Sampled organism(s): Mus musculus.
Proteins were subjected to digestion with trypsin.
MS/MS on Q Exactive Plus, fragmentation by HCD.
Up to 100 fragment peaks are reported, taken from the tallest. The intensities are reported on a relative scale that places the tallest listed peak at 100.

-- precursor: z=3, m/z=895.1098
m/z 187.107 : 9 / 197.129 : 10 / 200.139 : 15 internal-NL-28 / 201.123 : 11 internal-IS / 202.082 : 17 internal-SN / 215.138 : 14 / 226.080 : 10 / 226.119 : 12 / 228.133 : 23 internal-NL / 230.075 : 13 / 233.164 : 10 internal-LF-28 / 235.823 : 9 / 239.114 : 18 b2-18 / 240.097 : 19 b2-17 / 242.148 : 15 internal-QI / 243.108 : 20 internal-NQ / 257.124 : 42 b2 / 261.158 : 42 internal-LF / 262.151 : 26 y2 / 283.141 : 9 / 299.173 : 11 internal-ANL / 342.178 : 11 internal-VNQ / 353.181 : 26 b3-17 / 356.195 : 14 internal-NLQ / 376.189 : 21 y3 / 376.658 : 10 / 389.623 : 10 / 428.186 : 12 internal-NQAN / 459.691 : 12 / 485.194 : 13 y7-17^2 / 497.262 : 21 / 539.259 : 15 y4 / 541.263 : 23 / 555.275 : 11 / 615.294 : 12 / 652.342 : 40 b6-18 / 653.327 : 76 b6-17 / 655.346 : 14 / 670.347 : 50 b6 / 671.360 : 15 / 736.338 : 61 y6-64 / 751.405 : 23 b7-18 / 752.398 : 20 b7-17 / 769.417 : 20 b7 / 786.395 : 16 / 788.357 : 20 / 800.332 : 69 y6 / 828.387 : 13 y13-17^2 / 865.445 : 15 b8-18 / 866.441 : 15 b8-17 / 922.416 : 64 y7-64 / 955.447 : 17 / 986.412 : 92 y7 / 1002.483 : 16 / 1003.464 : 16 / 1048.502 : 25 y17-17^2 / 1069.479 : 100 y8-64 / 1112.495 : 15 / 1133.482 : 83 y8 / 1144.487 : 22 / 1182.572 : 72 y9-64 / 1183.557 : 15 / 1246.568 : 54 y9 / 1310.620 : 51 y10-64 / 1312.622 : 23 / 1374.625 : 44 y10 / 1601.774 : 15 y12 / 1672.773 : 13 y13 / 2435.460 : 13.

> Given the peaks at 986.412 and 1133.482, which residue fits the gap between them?
The interval measures 147.070 and matches phenylalanine (F), residue mass 147.068.

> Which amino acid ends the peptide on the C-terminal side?
That is arginine (R).

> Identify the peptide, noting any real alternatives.
QQISNVVNQANLQLFWNM(+15.99)YNSR, probability 99%

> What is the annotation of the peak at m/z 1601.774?
m/z 1601.774 = y12; the last 12 residues (NLQLFWNMYNSR), charge 1+.